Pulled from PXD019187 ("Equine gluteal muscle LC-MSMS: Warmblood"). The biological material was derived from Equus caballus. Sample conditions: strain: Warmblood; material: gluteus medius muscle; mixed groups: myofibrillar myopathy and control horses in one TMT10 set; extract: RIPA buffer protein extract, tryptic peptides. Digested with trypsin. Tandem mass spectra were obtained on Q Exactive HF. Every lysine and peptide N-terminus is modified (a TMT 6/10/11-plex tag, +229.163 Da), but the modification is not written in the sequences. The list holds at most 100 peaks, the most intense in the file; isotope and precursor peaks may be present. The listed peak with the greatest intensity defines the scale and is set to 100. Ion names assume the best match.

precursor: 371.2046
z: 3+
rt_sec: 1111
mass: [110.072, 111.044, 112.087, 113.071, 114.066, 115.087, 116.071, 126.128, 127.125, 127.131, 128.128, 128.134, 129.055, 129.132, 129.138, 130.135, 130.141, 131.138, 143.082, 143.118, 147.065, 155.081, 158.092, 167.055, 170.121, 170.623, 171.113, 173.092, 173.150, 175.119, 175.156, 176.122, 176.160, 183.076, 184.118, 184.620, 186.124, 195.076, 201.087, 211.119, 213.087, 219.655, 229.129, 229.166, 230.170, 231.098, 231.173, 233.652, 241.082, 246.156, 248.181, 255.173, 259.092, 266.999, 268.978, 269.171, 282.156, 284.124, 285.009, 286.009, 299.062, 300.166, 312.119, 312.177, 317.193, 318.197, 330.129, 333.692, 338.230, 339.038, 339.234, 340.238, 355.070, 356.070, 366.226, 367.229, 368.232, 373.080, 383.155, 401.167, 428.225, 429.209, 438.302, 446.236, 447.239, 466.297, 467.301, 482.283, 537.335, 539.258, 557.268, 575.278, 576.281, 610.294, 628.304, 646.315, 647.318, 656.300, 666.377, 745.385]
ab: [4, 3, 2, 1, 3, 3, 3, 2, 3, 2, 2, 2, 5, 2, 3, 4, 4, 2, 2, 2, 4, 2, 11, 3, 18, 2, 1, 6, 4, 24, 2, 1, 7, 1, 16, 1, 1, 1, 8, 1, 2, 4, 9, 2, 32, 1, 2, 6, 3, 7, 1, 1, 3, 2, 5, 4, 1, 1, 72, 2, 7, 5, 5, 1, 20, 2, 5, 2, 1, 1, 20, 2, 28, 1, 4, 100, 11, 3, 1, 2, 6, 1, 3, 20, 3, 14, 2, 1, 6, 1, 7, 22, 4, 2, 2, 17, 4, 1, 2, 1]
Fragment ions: 175.119 is y1 | 246.156 is y2 | 317.193 is y3 | 446.236 is y4 | 575.278 is y5 | 646.315 is y6 | 745.385 is y7 | 367.229 is b1 | 184.118 is b1^2+ | 466.297 is b2 | 233.652 is b2^2+ | 537.335 is b3 | 269.171 is b3^2+ | 666.377 is b4 | 333.692 is b4^2+ | 158.092 is y1-NH3 | 229.129 is y2-NH3 | 300.166 is y3-NH3 | 428.225 is y4-H2O | 429.209 is y4-NH3 | 557.268 is y5-H2O | 628.304 is y6-H2O | 339.234 is a1 | 438.302 is a2 | 115.087 is int(AA-CO) | 143.082 is int(AA) | 143.118 is int(VA-CO) | 171.113 is int(VA) | 173.092 is int(AE-CO) | 183.076 is int(AE-H2O) | 201.087 is int(AE) | 231.098 is int(EE-CO) | 241.082 is int(EE-H2O) | 259.092 is int(EE) | 312.119 is int(AEE-H2O) | 330.129 is int(AEE) | 401.167 is int(AEEA) | 110.072 is Imm-H | 112.087 is Imm-R-NH3 | 230.170 is tag ion | 126.128 is tag reporter | 127.125 is tag reporter | 127.131 is tag reporter | 128.128 is tag reporter | 128.134 is tag reporter | 129.132 is tag reporter | 129.138 is tag reporter | 130.135 is tag reporter | 130.141 is tag reporter | 131.138 is tag reporter | 176.122 is y1 iso1 | 184.620 is b1^2+ iso1 | 231.173 is tag ion iso1 | 318.197 is y3 iso1 | 340.238 is a1 iso1 | 368.232 is b1 iso1 | 447.239 is y4 iso1 | 467.301 is b2 iso1 | 576.281 is y5 iso1 | 647.318 is y6 iso1
First choice: HVAEEAAR
ID confidence: confident, 99%
Modifications: only the fixed ones; Chemical formula: C44[13C]4H79N14[15N]O15; Theoretical neutral mass: 1110.5985 Da; Precursor error: -5.8 ppm; Cleavages seen: 7 of 7; Protein: Plectin (PLEC, A0A9L0RSR0); Species: Equus caballus; Precursor neutral mass: 1110.592 Da